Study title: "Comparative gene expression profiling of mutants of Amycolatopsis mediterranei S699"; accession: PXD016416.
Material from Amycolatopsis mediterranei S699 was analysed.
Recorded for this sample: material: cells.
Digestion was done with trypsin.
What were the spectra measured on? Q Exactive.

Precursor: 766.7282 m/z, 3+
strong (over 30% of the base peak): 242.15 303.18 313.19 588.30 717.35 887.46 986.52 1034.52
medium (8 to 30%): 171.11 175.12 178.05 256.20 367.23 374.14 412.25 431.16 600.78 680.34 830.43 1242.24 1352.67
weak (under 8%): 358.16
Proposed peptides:
- AVAAVLDEIGPEM[+15.9949]VGIEAVDQR - 99%
Modified residues: oxidation on M13 | Chemical formula: C98H164N26O35S | Matched intensity: 85% | Backbone bonds with an ion: 12 of 21 | Taxon: Amycolatopsis mediterranei
Fragment matches:
- 175.12: y1+
- 303.18: y2+
- 588.30: y5+
- 717.35: y6+
- 830.43: y7+
- 887.46: y8+
- 986.52: y9+
- 680.34: y12++
- 171.11: b2+
- 242.15: b3+
- 313.19: b4+
- 412.25: b5+
- 1352.67: y13-CH4SO+
- 358.16: internal-LDE
- 374.14: internal-PEM[+15.9949]
- 431.16: internal-GPEM[+15.9949]